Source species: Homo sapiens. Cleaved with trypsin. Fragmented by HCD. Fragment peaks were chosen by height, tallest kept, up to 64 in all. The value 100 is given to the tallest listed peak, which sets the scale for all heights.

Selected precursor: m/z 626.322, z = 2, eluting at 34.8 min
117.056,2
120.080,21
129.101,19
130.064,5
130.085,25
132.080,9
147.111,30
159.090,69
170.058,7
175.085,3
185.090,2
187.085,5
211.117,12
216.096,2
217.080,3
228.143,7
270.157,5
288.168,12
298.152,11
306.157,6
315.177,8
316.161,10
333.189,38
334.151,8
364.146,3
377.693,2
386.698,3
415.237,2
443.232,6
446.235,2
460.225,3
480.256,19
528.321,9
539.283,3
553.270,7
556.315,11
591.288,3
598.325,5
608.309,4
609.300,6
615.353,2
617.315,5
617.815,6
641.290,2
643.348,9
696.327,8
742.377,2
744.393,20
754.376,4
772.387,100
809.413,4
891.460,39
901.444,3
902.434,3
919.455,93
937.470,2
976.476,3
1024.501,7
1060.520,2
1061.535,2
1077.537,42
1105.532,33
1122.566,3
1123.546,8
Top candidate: ARSQLSEFWK (confidence 99%)
Modified residues: none
Source protein: Cathepsin E (CTSE, P14091)
Protein positions: 38-47
Order not fixed by the main ion series: A1-R2
Peak annotations: 120.080 is imm. F; 129.101 is y1-H2O+; 130.085 is y1-NH3+; 147.111 is y1+; 159.090 is imm. W; 211.117 is b2-NH3+; 216.096 is int SQ; 217.080 is int SE; 228.143 is b2+; 298.152 is b3-NH3+; 306.157 is int FW-CO; 315.177 is b3+; 316.161 is y2-NH3+; 333.189 is y2+; 334.151 is int FW; 364.146 is int SEF; 377.693 is b7-H2O++; 386.698 is b7++; 415.237 is a4+; 443.232 is b4+; 480.256 is y3+; 528.321 is a5+; 553.270 is b9++; 556.315 is b5+; 591.288 is y4-H2O+; 609.300 is y4+; 615.353 is a6+; 617.315 is p-H2O++; 617.815 is p-NH3++; 643.348 is b6+; 696.327 is y5+; 744.393 is a7+; 754.376 is b7-H2O+; 772.387 is b7+; 809.413 is y6+; 891.460 is a8+; 901.444 is b8-H2O+; 902.434 is b8-NH3+; 919.455 is b8+; 937.470 is y7+; 1024.501 is y8+; 1077.537 is a9+; 1105.532 is b9+